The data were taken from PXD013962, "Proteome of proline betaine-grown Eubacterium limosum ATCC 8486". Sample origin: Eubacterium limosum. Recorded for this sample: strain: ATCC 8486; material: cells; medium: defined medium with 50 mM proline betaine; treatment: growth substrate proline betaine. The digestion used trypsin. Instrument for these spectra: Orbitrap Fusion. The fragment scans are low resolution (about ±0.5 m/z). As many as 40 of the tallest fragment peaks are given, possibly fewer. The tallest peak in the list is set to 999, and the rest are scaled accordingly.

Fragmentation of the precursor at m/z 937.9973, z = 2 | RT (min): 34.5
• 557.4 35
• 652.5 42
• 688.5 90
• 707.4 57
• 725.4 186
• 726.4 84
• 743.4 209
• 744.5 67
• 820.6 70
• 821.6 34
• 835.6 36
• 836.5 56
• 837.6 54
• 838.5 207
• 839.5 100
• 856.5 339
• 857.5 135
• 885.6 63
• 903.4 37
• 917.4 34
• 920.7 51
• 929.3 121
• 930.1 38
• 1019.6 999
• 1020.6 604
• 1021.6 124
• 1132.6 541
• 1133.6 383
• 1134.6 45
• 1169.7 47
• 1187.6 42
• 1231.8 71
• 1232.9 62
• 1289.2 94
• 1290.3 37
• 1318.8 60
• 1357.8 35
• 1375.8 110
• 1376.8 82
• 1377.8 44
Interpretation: LADSLGSVLPSFGLNEQK
Posterior probability: 0.99
Runners-up: none in contention
Chemical formula: C83H135N21O28
Precursor mass error: +0.8 ppm
Intensity explained: 83%
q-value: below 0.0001
Neutral mass: 1873.980 Da
Order not fixed by the main ion series: L1-L5, P10-S11, G13-K18
Ions assigned: 557.4: b6, 688.5: y6, 725.4: b8-H2O, 726.4: b8-H2O isotope, 743.4: b8, 744.5: b8 isotope, 835.6: y7, 838.5: b9-H2O, 839.5: b9-H2O isotope, 856.5: b9, 857.5: b9 isotope, 929.3: p-H2O++, 1019.6: y9, 1020.6: y9 isotope, 1132.6: y10, 1133.6: y10 isotope, 1169.7: b12-H2O, 1187.6: b12, 1231.8: y11, 1232.9: y11 isotope, 1318.8: y12, 1375.8: y13, 1376.8: y13 isotope